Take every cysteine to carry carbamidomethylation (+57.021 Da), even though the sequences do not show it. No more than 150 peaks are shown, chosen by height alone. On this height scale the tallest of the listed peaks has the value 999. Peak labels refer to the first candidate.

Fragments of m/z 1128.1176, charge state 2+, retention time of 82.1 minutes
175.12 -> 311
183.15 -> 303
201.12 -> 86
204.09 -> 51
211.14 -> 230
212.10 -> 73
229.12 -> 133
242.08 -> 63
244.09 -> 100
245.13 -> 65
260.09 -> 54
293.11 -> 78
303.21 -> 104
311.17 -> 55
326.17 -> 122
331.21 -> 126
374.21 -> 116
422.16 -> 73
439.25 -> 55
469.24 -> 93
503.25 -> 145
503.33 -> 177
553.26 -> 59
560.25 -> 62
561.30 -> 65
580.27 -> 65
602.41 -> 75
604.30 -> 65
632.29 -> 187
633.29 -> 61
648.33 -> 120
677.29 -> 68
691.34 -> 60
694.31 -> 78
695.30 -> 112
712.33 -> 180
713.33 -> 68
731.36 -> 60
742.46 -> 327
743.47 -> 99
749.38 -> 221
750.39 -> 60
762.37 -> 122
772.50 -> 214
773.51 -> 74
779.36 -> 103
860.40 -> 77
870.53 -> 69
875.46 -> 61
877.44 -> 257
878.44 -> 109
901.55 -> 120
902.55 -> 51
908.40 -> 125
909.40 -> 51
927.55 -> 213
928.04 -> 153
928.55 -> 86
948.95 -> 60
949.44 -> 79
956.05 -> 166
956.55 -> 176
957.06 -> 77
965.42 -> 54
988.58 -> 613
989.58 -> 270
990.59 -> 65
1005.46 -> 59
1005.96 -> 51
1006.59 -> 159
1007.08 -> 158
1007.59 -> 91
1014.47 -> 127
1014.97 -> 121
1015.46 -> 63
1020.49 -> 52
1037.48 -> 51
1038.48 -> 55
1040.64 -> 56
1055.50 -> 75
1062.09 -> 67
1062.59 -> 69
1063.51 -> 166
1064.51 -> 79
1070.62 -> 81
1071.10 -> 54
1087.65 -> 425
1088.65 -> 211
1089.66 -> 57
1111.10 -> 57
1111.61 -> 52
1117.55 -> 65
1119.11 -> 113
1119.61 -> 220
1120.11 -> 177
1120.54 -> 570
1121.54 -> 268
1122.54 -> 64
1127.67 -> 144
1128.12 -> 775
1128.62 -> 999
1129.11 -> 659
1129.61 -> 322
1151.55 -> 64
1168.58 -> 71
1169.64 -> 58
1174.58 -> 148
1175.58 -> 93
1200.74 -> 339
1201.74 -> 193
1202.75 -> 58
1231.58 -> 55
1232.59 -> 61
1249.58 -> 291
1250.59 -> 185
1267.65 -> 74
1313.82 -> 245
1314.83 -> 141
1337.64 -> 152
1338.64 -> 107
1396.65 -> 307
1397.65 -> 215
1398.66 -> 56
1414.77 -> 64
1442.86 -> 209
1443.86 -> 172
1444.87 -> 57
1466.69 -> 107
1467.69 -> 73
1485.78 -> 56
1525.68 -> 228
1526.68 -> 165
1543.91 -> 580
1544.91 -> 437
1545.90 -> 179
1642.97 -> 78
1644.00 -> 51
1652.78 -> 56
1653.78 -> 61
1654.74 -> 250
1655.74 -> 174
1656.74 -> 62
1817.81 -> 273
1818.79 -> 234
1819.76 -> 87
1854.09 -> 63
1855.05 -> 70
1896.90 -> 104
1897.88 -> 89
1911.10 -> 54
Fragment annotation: 175.12 [y1 +R], 303.21 [y2 +K], 503.33 [y4 +TV], 772.50 [y7 +GLV], 901.55 [y8 +E], 988.58 [y9 +S], 1087.65 [y10 +V], 1200.74 [y11 +L], 1313.82 [y12 +L], 1442.86 [y13 +E], 1543.91 [y14 +T], 1642.97 [y15 +V], 1854.09 [y17 +PN], 927.55 [y17^2+], 1911.10 [y18 +G], 956.05 [y18^2+], 1006.59 [y19^2+ +T], 1070.62 [y20^2+ +Q], 244.09 [b2 +DQ], 712.33 [b7], 1055.50 [b10 +TEL], 1168.58 [b11 +L], 1267.65 [b12 +V], 1062.09 [y20-17^2+], 694.31 [b7-18], 695.30 [b7-17], 1037.48 [b10-18], 1038.48 [b10-17], 1151.55 [b11-17], 1337.64 [b13-17], 1466.69 [b14-17], 1119.11 [prec-18^2+], 1119.61 [prec-17^2+], 1128.12 [prec^2+], 201.12 [int(VT)], 212.10 [int(PN)], 311.17 [int(PNV)], 713.33 [b7 iso1], 773.51 [y7 iso1], 902.55 [y8 iso1], 956.55 [y18^2+ iso1], 957.06 [y18^2+ iso2], 989.58 [y9 iso1], 990.59 [y9 iso2], 1062.59 [y20-17^2+ iso1], 1088.65 [y10 iso1], 1120.11 [prec-17^2+ iso1], 1128.62 [prec^2+ iso1], 1201.74 [y11 iso1], 1202.75 [y11 iso2], 1314.83 [y12 iso1], 1338.64 [b13-17 iso1], 1443.86 [y13 iso1], 1444.87 [y13 iso2], 1467.69 [b14-17 iso1], 1544.91 [y14 iso1], 1545.90 [y14 iso2]
Top candidate: DQTGPNVTELLVSEGLVTVKR
Conf.: 0.99
Close rivals: none close
PTMs: none
Formula: C97H167N27O34
Calculated mass: 2254.2169 Da
Explained intensity: 47%
Cleavages seen: 16 of 20
Neutral mass: 2254.221 Da
Another precursor seems to contribute: DGSVPFWEYGGNAIASSENVR (2+, m/z 1128.02): 260.09 [b3], 691.34 [y6], 762.37 [y7], 875.46 [y8], 1117.55 [y11], 1174.58 [y12], 1652.78 [y15], 1896.90 [y17]

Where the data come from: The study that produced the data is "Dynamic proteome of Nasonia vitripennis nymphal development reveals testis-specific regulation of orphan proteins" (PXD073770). Taxonomy: Nasonia vitripennis. Proteolytic enzyme: trypsin. The mass spectrometer was Q Exactive HF.